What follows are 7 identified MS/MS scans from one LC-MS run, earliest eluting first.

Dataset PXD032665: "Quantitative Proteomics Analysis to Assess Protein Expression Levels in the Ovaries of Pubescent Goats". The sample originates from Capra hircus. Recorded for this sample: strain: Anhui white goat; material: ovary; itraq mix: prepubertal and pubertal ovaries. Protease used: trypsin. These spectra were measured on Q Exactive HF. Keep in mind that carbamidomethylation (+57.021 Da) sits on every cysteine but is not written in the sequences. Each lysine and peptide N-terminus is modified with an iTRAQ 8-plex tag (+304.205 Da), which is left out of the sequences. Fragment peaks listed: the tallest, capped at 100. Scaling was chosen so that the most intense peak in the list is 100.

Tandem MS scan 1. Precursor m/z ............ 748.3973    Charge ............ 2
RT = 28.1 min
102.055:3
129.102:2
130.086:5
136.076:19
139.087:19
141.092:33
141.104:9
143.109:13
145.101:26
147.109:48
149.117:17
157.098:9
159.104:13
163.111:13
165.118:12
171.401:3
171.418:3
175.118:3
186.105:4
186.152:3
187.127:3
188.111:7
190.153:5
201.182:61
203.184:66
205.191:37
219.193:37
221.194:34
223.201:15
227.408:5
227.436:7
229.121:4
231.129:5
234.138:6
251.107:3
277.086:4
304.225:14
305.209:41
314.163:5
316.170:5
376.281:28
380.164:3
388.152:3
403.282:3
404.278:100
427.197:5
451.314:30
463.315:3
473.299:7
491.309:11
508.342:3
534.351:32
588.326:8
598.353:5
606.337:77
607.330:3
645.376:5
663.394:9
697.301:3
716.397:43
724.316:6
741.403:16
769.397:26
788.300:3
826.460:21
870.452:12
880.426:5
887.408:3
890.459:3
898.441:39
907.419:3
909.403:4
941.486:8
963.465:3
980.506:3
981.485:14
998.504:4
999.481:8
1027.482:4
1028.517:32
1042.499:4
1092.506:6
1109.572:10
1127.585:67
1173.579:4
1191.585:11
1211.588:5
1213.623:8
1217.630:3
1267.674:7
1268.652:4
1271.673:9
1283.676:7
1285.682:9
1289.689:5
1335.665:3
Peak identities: 102.06 imm E | 136.08 imm Y | 305.21 tag ion | 376.28 a1 | 404.28 b1 | 451.31 y1 | 463.32 a2 | 473.30 b2-18 | 491.31 b2 | 534.35 y2-64 | 588.33 b3-18 | 598.35 y2 | 606.34 b3 | 663.39 y3-64 | 716.40 prec-64^2+ | 741.40 a4 | 769.40 b4 | 880.43 b5-18 | 890.46 y4 | 898.44 b5 | 941.49 y5-64 | 1027.48 b6-18 | 1028.52 y6-64 | 1092.51 y6
Possible identities:
  VSDYEM[+15.9949]K: 0.98
Precursor error: -3.3 ppm; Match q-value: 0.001

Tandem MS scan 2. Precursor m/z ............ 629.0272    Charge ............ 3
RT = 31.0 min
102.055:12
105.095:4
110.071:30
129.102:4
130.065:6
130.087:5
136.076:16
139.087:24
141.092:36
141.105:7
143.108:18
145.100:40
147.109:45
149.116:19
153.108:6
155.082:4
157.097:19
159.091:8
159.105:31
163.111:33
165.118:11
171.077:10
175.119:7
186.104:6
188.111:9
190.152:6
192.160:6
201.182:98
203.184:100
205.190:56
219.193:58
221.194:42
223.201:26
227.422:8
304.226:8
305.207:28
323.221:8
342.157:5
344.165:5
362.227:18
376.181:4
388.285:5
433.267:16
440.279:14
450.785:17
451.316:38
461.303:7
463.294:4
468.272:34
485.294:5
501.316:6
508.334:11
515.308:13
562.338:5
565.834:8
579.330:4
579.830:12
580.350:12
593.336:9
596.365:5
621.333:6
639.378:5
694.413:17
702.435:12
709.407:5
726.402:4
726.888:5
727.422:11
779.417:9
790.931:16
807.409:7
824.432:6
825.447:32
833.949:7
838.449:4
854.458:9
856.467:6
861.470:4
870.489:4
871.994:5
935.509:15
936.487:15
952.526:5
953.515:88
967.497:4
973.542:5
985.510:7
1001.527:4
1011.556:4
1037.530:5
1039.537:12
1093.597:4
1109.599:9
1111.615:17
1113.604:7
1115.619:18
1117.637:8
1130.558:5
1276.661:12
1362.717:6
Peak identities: 102.06 imm E | 136.08 imm Y | 305.21 tag ion | 440.28 a1 | 450.79 b2^2+ | 451.32 y1 | 468.27 b1 | 515.31 b3^2+ | 562.34 y2-18 | 579.83 b4^2+ | 580.35 y2 | 709.41 y6^2+ | 727.42 y3 | 838.45 y4-18 | 856.47 y4 | 967.50 y5-18 | 985.51 y5
Possible identities:
  YKEEFEK: 0.90
Precursor error: -8.6 ppm; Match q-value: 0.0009

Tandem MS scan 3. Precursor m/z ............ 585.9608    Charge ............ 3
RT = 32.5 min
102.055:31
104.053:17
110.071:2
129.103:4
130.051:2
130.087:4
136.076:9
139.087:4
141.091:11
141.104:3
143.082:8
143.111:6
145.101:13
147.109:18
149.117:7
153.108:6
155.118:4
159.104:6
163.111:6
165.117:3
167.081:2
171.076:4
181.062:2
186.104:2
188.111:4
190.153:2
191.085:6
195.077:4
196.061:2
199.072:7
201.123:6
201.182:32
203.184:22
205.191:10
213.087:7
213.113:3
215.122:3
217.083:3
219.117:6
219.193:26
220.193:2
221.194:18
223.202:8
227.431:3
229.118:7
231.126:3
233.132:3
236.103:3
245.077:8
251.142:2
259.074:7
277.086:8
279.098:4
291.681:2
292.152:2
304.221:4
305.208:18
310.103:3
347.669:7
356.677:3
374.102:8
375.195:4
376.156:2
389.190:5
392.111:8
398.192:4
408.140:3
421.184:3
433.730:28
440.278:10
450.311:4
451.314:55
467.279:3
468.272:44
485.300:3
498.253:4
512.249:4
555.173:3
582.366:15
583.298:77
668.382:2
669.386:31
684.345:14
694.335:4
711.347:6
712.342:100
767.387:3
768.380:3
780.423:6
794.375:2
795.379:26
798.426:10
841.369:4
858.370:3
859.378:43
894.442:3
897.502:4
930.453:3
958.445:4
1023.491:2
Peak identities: 102.06 imm E | 104.05 imm M | 136.08 imm Y | 201.12 int(VE-28) | 229.12 int(VE) | 245.08 int(DE) | 259.07 int(EM[+15.9949]-18) | 277.09 int(EM[+15.9949]) | 291.68 y2^2+ | 305.21 tag ion | 374.10 int(DEM[+15.9949]-18) | 392.11 int(DEM[+15.9949]) | 440.28 a1 | 451.31 y1 | 468.27 b1 | 583.30 b2 | 669.39 y3 | 684.35 a3 | 694.34 b3-18 | 712.34 b3 | 780.42 y4-18 | 795.38 b4-64 | 798.43 y4 | 841.37 b4-18 | 859.38 b4 | 894.44 b5-64 | 897.50 y5 | 930.45 a5 | 958.45 b5 | 1023.49 b6-64
Possible identities:
  YDEM[+15.9949]VESMK: 0.99
Precursor error: -4.2 ppm; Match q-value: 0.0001

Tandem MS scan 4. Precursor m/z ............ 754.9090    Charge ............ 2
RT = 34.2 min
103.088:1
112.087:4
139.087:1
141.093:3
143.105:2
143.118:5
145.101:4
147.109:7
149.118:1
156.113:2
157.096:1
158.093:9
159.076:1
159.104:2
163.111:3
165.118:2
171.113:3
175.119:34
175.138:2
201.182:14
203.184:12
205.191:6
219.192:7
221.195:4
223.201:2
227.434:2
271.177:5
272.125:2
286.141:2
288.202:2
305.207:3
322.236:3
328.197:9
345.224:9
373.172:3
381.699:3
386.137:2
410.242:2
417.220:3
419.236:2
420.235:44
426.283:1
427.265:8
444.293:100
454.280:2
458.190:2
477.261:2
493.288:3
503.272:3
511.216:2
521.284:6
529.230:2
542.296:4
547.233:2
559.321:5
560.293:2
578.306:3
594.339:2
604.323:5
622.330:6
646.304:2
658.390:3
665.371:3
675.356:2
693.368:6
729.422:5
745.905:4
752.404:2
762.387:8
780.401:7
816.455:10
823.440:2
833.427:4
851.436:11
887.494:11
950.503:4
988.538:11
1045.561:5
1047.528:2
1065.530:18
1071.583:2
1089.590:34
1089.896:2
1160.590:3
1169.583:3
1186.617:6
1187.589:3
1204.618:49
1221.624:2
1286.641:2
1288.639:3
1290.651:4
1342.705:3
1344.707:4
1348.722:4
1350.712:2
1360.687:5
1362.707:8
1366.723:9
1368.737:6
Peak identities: 112.09 imm R-17 | 143.12 int(AV-28) | 157.10 int(VG) | 158.09 y1-17 | 159.08 int(AS) | 171.11 int(AV) | 175.12 y1 | 271.18 y2-17 | 272.13 int(DVG) | 286.14 int(AVD) | 288.20 y2 | 328.20 y3-17 | 345.22 y3 | 373.17 int(SAVD) | 420.24 b1 | 426.28 y4-18 | 427.27 y4-17 | 444.29 y4 | 493.29 a2 | 503.27 b2-18 | 521.28 b2 | 542.30 y5-17 | 559.32 y5 | 594.34 a3 | 604.32 b3-18 | 622.33 b3 | 658.39 y6 | 665.37 a4 | 675.36 b4-18 | 693.37 b4 | 729.42 y7 | 745.91 prec-18^2+ | 752.40 a5 | 762.39 b5-18 | 780.40 b5 | 816.46 y8 | 823.44 a6 | 833.43 b6-18 | 851.44 b6 | 887.49 y9 | 950.50 b7 | 988.54 y10 | 1047.53 b8-18 | 1065.53 b8 | 1071.58 y11-18 | 1089.59 y11 | 1221.62 b10
Possible identities:
  DTTASAVDVGLR: 0.99
Precursor error: -7.6 ppm; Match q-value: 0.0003

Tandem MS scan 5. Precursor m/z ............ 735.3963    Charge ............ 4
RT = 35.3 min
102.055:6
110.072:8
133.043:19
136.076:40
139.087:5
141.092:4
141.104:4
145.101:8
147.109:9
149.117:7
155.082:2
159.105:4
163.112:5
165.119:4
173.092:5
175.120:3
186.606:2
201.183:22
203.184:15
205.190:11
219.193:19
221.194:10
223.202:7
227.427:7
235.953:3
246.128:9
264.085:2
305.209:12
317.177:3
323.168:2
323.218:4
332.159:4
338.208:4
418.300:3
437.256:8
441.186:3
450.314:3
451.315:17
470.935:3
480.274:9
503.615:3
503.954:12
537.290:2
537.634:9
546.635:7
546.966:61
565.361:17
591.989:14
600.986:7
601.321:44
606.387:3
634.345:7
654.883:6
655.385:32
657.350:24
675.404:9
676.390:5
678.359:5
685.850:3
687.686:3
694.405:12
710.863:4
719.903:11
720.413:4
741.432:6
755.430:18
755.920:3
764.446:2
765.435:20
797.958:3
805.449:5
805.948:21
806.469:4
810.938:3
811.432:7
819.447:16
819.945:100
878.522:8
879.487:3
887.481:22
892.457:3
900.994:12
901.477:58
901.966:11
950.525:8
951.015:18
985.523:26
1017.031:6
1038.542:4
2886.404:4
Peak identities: 102.06 imm E | 133.04 imm C(cam) | 136.08 imm Y | 305.21 tag ion | 338.21 b3^2+ | 437.26 b6^3+ | 451.32 y1 | 480.27 b7^3+ | 503.95 b8^3+ | 546.97 b9^3+ | 565.36 y2 | 601.32 b10^3+ | 634.35 b11^3+ | 655.39 b6^2+ | 675.40 b3 | 676.39 y3-18 | 687.69 b12^3+ | 694.41 y3 | 719.90 b7^2+ | 755.43 b8^2+ | 765.44 y4 | 810.94 b9-18^2+ | 811.43 b9-17^2+ | 819.95 b9^2+ | 878.52 y5 | 901.48 b10^2+ | 951.02 b11^2+ | 1038.54 y6
Possible identities:
  RVDKSDEAEYVCIAENK: 0.99
Precursor error: -2.5 ppm; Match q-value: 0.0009

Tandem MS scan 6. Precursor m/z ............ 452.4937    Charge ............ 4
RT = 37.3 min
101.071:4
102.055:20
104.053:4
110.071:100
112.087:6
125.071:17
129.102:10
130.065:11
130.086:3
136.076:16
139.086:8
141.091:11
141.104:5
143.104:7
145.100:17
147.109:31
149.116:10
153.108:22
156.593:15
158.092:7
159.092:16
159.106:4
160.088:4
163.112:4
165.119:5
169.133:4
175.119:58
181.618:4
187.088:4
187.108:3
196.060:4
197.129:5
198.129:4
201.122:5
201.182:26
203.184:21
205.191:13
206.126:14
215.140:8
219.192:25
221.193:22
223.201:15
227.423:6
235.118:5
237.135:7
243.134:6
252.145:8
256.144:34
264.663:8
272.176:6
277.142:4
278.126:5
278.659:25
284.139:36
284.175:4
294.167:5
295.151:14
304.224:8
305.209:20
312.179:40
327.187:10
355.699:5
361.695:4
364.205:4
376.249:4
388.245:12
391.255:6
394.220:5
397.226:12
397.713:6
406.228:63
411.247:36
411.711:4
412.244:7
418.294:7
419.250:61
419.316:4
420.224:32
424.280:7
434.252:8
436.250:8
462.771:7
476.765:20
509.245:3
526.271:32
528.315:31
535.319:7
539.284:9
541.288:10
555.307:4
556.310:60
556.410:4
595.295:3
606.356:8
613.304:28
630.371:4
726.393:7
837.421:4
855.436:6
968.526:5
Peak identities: 102.06 imm E | 110.07 imm H | 112.09 imm R-17 | 156.59 y2^2+ | 158.09 y1-17 | 159.09 imm W | 175.12 y1 | 201.12 int(LS) | 206.13 y3^2+ | 215.14 int(LE-28) | 235.12 int(HP) | 237.14 int(VH) | 243.13 int(LE) | 256.14 int(PW-28) | 278.66 b2^2+ | 284.14 int(PW) | 294.17 y2-18 | 295.15 y2-17 | 312.18 y2 | 327.19 b3^2+ | 391.26 a1 | 394.22 y3-17 | 411.25 y3 | 411.71 b4-17^2+ | 419.25 b1 | 420.22 b4^2+ | 476.77 b5^2+ | 509.25 y4-17 | 526.27 y4 | 528.32 a2 | 539.28 b2-17 | 541.29 b6^2+ | 556.31 b2 | 595.30 y5-18 | 613.30 y5 | 726.39 y6 | 837.42 y7-18 | 855.44 y7 | 968.53 y8
Possible identities:
  NHPWLELSDVHR: 0.99
Precursor error: -1.3 ppm; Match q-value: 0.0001

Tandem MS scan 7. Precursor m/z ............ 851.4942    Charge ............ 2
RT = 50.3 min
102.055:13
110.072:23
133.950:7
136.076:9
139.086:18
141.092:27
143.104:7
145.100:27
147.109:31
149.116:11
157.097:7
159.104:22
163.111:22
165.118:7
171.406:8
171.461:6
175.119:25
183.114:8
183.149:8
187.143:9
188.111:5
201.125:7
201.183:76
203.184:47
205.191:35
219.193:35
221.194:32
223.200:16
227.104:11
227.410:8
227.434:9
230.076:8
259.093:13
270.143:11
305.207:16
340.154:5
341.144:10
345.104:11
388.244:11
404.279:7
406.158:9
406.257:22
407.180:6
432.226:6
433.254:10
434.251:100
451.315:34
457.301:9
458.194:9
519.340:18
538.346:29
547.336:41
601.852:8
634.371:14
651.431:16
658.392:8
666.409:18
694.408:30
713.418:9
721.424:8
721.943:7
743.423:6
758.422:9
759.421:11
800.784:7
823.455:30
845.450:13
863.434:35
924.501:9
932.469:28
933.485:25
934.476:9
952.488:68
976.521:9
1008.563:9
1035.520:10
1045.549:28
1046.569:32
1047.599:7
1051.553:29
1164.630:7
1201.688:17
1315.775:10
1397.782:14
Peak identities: 102.06 imm E | 406.16 int(FEE) | 406.26 a1 | 434.25 b1 | 451.32 y1 | 519.34 a2 | 538.35 y2 | 547.34 b2 | 651.43 y3 | 666.41 a3 | 694.41 b3 | 823.46 b4 | 934.48 b5-18 | 952.49 b5 | 1051.55 b6 | 1164.63 b7
Possible identities:
  ELFEEVISK: 0.99
Precursor error: -4.2 ppm; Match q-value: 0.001